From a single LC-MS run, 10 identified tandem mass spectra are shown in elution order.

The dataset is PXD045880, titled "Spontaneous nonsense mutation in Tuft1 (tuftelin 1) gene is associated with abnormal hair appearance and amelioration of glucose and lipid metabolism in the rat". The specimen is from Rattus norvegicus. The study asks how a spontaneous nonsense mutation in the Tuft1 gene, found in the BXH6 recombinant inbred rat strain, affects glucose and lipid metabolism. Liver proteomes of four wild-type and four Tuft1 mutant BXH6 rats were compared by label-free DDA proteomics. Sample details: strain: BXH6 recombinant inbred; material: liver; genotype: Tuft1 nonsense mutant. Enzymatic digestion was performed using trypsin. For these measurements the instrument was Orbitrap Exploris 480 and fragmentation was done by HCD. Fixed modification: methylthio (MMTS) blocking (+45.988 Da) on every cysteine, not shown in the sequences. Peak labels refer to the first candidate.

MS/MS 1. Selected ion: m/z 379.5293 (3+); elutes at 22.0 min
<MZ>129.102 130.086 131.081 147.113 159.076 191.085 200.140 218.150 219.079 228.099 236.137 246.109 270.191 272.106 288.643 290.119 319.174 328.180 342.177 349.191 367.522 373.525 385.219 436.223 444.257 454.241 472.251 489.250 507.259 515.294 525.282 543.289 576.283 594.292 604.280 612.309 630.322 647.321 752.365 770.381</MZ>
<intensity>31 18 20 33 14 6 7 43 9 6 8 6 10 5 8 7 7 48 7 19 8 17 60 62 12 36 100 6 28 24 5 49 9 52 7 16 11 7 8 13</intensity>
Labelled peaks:
m/z 147.113: y1 +K
m/z 218.150: y2 +A
m/z 349.191: y3 +M
m/z 436.223: y4 +S
m/z 507.259: y5 +A
m/z 594.292: y6 +S
m/z 752.365: y8 +SA
m/z 270.191: b2 +RL
m/z 385.219: b3 +D
m/z 472.251: b4 +S
m/z 543.289: b5 +A
m/z 630.322: b6 +S
m/z 129.102: y1-H2O
m/z 130.086: y1-NH3
m/z 200.140: y2-H2O
m/z 489.250: y5-H2O
m/z 576.283: y6-H2O
m/z 288.643: y6-H2O²⁺
m/z 647.321: y7-H2O
m/z 454.241: b4-H2O
m/z 525.282: b5-H2O
m/z 612.309: b6-H2O
m/z 342.177: b7-H2O²⁺
m/z 770.381: b8-H2O
m/z 444.257: a4
m/z 515.294: a5
m/z 373.525: parent-H2O³⁺
m/z 131.081: SA-CO internal
m/z 159.076: SA internal
m/z 191.085: SM-CO internal
m/z 219.079: SM internal
m/z 228.099: SAS-H2O internal
m/z 246.109: SAS internal
m/z 272.106: ASM-H2O internal
m/z 290.119: ASM internal
Best match: RLDSASASMAK (near certain)

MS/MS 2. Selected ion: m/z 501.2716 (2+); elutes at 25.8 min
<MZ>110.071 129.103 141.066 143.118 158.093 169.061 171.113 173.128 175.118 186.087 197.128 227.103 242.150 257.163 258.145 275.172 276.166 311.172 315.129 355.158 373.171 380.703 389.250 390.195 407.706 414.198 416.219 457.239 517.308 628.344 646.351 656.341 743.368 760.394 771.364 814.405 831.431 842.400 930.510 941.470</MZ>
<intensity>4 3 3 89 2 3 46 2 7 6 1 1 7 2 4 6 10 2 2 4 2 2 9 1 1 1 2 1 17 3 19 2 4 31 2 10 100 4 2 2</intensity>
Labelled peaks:
m/z 175.118: y1 +R
m/z 276.166: y2 +T
m/z 389.250: y3 +L
m/z 517.308: y4 +Q
m/z 646.351: y5 +E
m/z 760.394: y6 +N
m/z 380.703: y6²⁺
m/z 831.431: y7 +A
m/z 416.219: y7²⁺
m/z 171.113: b2 +AV
m/z 242.150: b3 +A
m/z 158.093: y1-NH3
m/z 628.344: y5-H2O
m/z 743.368: y6-NH3
m/z 814.405: y7-NH3
m/z 407.706: y7-NH3²⁺
m/z 457.239: y8-NH3²⁺
m/z 143.118: a2
m/z 186.087: AN internal
m/z 315.129: ANE internal
m/z 414.198: VANE internal
Best match: AVANEQLTR (near certain)

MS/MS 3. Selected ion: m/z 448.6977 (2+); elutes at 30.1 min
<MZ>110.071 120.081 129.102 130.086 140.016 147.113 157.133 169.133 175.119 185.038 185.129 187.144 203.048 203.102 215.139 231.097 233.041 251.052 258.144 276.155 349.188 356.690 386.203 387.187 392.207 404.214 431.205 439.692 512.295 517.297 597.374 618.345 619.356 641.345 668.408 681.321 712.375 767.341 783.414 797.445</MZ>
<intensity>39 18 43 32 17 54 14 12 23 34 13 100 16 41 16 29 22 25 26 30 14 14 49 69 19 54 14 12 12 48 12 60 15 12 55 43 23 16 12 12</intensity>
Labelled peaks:
m/z 147.113: y1 +K
m/z 276.155: y2 +E
m/z 404.214: y3 +Q
m/z 517.297: y4 +I
m/z 618.345: y5 +T
m/z 767.341: y6 +C
m/z 129.102: y1-H2O
m/z 130.086: y1-NH3
m/z 258.144: y2-H2O
m/z 386.203: y3-H2O
m/z 387.187: y3-NH3
m/z 251.052: a2
m/z 439.692: parent-H2O²⁺
m/z 187.144: TI-CO internal
m/z 215.139: TI internal
Best match: ECTIQEK (near certain)

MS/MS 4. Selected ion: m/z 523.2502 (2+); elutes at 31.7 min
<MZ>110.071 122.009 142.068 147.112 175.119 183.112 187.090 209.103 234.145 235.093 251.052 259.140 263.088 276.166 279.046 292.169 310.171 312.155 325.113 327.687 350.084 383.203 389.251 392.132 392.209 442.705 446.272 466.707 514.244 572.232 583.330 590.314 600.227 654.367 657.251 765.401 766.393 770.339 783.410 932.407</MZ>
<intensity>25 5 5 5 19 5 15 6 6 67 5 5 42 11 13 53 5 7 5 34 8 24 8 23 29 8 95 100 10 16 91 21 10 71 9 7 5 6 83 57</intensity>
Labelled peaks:
m/z 175.119: y1 +R
m/z 276.166: y2 +T
m/z 389.251: y3 +I
m/z 446.272: y4 +G
m/z 583.330: y5 +H
m/z 292.169: y5²⁺
m/z 654.367: y6 +A
m/z 327.687: y6²⁺
m/z 783.410: y7 +E
m/z 392.209: y7²⁺
m/z 932.407: y8 +C
m/z 466.707: y8²⁺
m/z 263.088: b2 +LC
m/z 392.132: b3 +E
m/z 600.227: b5 +AH
m/z 657.251: b6 +G
m/z 770.339: b7 +I
m/z 259.140: y2-NH3
m/z 765.401: y7-H2O
m/z 383.203: y7-H2O²⁺
m/z 235.093: a2
m/z 572.232: a5
m/z 514.244: parent-H2O²⁺
m/z 209.103: AH internal
m/z 251.052: CE-CO internal
m/z 279.046: CE internal
m/z 350.084: CEA internal
m/z 110.071: immonium H
Best match: LCEAHGITR (near certain)

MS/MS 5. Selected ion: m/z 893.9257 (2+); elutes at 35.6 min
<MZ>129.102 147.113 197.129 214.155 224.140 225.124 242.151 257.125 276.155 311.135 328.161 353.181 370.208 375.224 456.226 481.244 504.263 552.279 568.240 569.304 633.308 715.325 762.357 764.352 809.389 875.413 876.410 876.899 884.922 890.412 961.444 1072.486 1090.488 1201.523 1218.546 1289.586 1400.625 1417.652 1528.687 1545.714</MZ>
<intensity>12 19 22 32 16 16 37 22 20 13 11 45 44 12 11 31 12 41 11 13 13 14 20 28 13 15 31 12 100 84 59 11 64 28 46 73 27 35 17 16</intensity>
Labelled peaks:
m/z 147.113: y1 +K
m/z 276.155: y2 +E
m/z 375.224: y3 +V
m/z 504.263: y4 +E
m/z 633.308: y5 +E
m/z 762.357: y6 +E
m/z 890.412: y8 +GA
m/z 961.444: y9 +A
m/z 1090.488: y10 +E
m/z 1218.546: y11 +Q
m/z 1289.586: y12 +A
m/z 1417.652: y13 +Q
m/z 1545.714: y14 +Q
m/z 242.151: b2 +QL
m/z 370.208: b3 +Q
m/z 569.304: b5 +QA
m/z 129.102: y1-H2O
m/z 1072.486: y10-H2O
m/z 1201.523: y11-NH3
m/z 1400.625: y13-NH3
m/z 1528.687: y14-NH3
m/z 764.352: y14-H2O²⁺
m/z 224.140: b2-H2O
m/z 225.124: b2-NH3
m/z 353.181: b3-NH3
m/z 481.244: b4-NH3
m/z 552.279: b5-NH3
m/z 809.389: b7-NH3
m/z 214.155: a2
m/z 884.922: parent-H2O²⁺
m/z 257.125: QQ internal
m/z 328.161: QQA internal
Best match: QLQQAQEAGAEEEVEK (near certain)

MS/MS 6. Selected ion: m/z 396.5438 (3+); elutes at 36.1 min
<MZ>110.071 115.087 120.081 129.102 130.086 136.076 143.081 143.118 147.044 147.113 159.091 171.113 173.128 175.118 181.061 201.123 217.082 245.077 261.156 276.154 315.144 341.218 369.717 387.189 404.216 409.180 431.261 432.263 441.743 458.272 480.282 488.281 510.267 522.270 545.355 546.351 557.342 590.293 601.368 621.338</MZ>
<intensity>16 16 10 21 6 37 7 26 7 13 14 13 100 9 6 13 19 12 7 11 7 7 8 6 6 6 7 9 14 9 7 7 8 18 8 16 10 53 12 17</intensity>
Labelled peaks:
m/z 175.118: y1 +R
m/z 488.281: y4 +DVV
m/z 601.368: y5 +L
m/z 369.717: y6²⁺ +H
m/z 441.743: y8²⁺ +SG
m/z 143.081: b2 +AA
m/z 115.087: a2
m/z 110.071: immonium H
m/z 136.076: immonium Y
Best match: AAYSGHLDVVR (near certain)

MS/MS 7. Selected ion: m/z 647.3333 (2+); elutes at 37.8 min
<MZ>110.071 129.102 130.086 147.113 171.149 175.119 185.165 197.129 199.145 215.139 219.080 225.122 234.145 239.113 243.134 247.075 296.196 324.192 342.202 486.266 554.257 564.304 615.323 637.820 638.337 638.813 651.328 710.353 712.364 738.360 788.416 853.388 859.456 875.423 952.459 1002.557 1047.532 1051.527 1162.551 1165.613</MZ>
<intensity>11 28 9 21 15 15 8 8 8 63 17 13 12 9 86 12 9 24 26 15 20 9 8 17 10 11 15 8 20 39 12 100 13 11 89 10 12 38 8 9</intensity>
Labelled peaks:
m/z 147.113: y1 +K
m/z 234.145: y2 +S
m/z 564.304: y6
m/z 651.328: y7 +S
m/z 738.360: y8 +S
m/z 853.388: y9 +D
m/z 952.459: y10 +V
m/z 1051.527: y11 +V
m/z 243.134: b2 +EL
m/z 342.202: b3 +V
m/z 129.102: y1-H2O
m/z 130.086: y1-NH3
m/z 225.122: b2-H2O
m/z 324.192: b3-H2O
m/z 215.139: a2
m/z 638.813: parent-NH3²⁺
m/z 171.149: VV-CO internal
m/z 199.145: VV internal
Best match: ELVVDSSSSGVSK (near certain)

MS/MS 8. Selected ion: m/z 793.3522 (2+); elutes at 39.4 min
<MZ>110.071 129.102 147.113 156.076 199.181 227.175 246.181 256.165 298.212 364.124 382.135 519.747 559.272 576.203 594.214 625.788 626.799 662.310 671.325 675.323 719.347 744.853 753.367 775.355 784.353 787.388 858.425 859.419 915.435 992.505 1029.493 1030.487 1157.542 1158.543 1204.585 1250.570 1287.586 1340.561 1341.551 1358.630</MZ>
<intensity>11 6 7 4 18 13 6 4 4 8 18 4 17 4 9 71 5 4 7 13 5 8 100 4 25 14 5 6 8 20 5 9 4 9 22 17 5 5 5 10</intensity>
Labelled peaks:
m/z 147.113: y1 +K
m/z 246.181: y2 +V
m/z 992.505: y10
m/z 1204.585: y12 +PD
m/z 671.325: y13²⁺ +H
m/z 382.135: b3 +EDH
m/z 594.214: b5 +PD
m/z 129.102: y1-H2O
m/z 364.124: b3-H2O
m/z 576.203: b5-H2O
m/z 784.353: parent-H2O²⁺
m/z 110.071: immonium H
Best match: EDHPDPAGAYASEVK (very likely)

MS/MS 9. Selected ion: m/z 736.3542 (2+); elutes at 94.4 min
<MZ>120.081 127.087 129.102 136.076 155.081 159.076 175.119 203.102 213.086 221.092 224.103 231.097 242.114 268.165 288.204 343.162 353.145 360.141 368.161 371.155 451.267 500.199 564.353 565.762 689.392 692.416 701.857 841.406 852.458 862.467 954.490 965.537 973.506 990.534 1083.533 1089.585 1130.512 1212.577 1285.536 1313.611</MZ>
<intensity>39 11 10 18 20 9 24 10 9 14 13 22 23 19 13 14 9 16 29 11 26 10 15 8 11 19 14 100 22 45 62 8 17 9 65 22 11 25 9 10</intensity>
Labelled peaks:
m/z 175.119: y1 +R
m/z 288.204: y2 +L
m/z 451.267: y3 +Y
m/z 564.353: y4 +I
m/z 692.416: y5 +Q
m/z 841.406: y6 +C
m/z 954.490: y7 +I
m/z 1083.533: y8 +E
m/z 1212.577: y9 +E
m/z 159.076: b2 +GT
m/z 242.114: b3-H2O
m/z 371.155: b4-H2O
m/z 500.199: b5-H2O
m/z 203.102: TT internal
m/z 213.086: TE-H2O internal
m/z 231.097: TE internal
m/z 360.141: TEE internal
m/z 136.076: immonium Y
Best match: GTTEEICQIYLR (near certain)

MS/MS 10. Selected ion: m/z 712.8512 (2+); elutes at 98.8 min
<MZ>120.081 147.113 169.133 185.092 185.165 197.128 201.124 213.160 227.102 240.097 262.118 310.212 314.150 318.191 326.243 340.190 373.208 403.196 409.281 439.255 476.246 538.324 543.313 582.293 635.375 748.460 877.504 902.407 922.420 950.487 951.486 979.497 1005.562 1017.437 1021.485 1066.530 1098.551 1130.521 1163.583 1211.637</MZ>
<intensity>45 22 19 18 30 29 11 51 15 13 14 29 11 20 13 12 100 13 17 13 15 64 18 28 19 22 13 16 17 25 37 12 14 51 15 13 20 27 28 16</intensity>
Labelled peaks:
m/z 147.113: y1 +K
m/z 979.497: y9
m/z 1066.530: y10 +S
m/z 1163.583: y11 +P
m/z 582.293: y11²⁺
m/z 262.118: b2 +FN
m/z 120.081: immonium F
Best match: FNPSGCLLLASEK (very likely)